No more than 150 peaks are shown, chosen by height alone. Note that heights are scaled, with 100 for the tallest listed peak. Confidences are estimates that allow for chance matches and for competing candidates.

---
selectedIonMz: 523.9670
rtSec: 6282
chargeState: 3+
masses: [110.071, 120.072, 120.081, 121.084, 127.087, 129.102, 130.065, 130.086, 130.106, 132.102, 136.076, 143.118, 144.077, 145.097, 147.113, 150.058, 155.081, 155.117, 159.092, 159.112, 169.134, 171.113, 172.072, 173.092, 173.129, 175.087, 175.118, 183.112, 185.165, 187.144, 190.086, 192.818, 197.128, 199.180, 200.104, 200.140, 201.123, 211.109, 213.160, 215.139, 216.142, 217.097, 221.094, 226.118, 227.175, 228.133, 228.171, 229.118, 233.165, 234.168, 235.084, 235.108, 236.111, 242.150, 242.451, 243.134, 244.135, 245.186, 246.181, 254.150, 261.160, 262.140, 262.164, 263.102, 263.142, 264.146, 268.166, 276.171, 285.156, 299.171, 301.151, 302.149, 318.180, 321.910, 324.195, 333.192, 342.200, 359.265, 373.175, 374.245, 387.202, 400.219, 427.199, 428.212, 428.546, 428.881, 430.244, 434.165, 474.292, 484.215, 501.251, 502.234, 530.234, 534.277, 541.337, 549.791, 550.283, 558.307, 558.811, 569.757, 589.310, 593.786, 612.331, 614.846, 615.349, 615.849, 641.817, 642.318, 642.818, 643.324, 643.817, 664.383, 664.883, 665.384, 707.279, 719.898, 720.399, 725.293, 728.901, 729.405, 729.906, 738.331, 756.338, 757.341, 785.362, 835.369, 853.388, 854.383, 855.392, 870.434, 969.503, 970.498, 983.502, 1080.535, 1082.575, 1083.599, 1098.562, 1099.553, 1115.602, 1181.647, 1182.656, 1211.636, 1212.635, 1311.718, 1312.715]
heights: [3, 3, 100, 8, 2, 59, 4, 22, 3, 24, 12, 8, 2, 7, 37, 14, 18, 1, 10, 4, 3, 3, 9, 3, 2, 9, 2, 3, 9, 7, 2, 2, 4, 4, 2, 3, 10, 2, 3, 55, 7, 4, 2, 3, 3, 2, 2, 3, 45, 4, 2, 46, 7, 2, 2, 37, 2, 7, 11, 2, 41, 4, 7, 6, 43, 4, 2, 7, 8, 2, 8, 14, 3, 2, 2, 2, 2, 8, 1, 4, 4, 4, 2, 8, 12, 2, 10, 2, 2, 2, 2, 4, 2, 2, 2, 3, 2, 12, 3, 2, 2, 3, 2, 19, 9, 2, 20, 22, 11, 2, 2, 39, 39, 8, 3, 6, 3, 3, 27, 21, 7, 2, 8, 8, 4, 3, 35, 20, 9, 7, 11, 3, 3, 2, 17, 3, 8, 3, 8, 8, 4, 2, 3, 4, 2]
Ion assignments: 129.102 y1-H2O, 215.139 a2, 664.383 y11++, 664.883 y11++ isotope, 147.113 y1, 243.134 b2, 728.901 y12++, 130.086 y1-NH3, 729.405 y12++ isotope, 614.846 y10++, 558.307 y9++, 246.181 y2, 615.349 y10++ isotope, 665.384 y11++ 2nd isotope, 359.265 y3, 1115.602 y9, 216.142 a2 isotope, 729.906 y12++ 2nd isotope, 719.898 y12-H2O++, 558.811 y9++ isotope, 720.399 y12-H2O++ isotope, 549.791 y9-NH3++, 130.106 y1-H2O isotope, 1212.635 b10 isotope, 615.849 y10++ 2nd isotope, 244.135 b2 isotope, 342.200 b3, 1211.636 b10, 474.292 y4, 324.195 b3-H2O, 228.171 y2-H2O
ID: IEVLQELRDDLVK
Reliability: high
PTMs: none
Molecular formula: C69H120N18O23
Intensity explained: 34%
Backbone bonds with an ion: 8 of 12
Species: Nematostella vectensis
Measured neutral mass: 1568.879 Da

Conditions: Derived from Nematostella vectensis. The protein sample was treated with trypsin for digestion. Fragmentation: HCD; instrument: Q Exactive.